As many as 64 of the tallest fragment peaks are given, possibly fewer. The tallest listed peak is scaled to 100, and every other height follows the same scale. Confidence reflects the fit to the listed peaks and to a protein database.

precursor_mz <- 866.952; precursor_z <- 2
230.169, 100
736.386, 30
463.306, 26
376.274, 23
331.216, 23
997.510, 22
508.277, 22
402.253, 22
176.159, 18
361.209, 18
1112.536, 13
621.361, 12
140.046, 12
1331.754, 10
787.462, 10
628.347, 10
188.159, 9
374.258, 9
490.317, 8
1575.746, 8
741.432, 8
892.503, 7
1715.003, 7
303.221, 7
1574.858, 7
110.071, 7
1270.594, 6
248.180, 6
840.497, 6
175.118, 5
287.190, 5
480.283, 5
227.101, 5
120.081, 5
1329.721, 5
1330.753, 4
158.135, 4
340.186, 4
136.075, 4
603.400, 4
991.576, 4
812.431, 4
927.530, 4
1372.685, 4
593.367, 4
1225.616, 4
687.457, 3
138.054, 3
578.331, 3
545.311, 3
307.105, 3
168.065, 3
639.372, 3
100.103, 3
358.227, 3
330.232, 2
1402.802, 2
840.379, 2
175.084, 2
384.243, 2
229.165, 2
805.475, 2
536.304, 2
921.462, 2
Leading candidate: [TMT6plex]-MFIN[Deamidated]GQFSDSK[TMT6plex]
Posterior probability: 99%
Chemical formula: C72[13C]8H123N15[15N]2O23S
Explained intensity: 52%
Backbone bonds with an ion: 8 of 10
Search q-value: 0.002
Protein match: methylmalonate-semialdehyde dehydrogenase (CoA acylating) (NEMVEDRAFT_v1g177644, A7RGP1)
Protein's organism: Nematostella vectensis
Precursor neutral mass: 1731.889 Da
Order not fixed by the main ion series: G5-Q6, F7-S8
Peak assignments: 230.169 is whole tag, 736.386 is b4, 463.306 is y2, 376.274 is y1, 997.510 is y7, 508.277 is b2, 361.209 is b1, 1112.536 is y8, 621.361 is b3, 1270.594 is b9, 480.283 is a2, 120.081 is F immonium, 812.431 is y5, 1372.685 is y10, 593.367 is a3, 1225.616 is y9, 578.331 is y3, 921.462 is b6

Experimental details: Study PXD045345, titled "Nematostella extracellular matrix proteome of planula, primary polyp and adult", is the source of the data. The specimen is from Nematostella vectensis. Sample conditions: material: decellularized mesoglea (extracellular matrix). Digestion: trypsin. Mass spectrometer: Q Exactive.